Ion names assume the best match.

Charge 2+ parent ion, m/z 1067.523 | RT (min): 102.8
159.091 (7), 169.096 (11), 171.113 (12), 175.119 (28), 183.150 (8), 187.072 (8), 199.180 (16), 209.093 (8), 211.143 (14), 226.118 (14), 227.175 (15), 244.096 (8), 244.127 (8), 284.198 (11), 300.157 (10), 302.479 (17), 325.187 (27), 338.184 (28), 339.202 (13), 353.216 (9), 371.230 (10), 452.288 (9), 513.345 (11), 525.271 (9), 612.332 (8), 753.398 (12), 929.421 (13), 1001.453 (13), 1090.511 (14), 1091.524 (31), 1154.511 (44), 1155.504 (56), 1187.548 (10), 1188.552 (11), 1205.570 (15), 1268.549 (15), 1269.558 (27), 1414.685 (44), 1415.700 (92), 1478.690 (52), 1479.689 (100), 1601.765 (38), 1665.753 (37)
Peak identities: 1478.69 (y11); 1414.69 (y11-CH4SO); 1154.51 (y8); 338.18 (y2); 175.12 (y1); 325.19 (internal-PIN); 199.18 (a2); 1268.55 (y9); 227.18 (b2); 1090.51 (y8-CH4SO); 284.20 (b3); 371.23 (b4); 353.22 (b4-H2O); 452.29 (b5-H2O); 159.09 (immonium W)
Proposed peptides: {"LLGSVGEPINPEAWM(ox)WYR": "probable, 90%"}
Share of listed intensity explained: 35%
Bonds covered: 8 of 17
Neutral mass: 2133.031 Da
Order not fixed by the main ion series: V5-E7, P8-I9, P11-W16

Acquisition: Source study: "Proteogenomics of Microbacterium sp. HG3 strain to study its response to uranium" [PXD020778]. Species of origin: Microbacterium sp. Sample details: strain: HG3. The digestion used trypsin. The instrument was Q Exactive HF.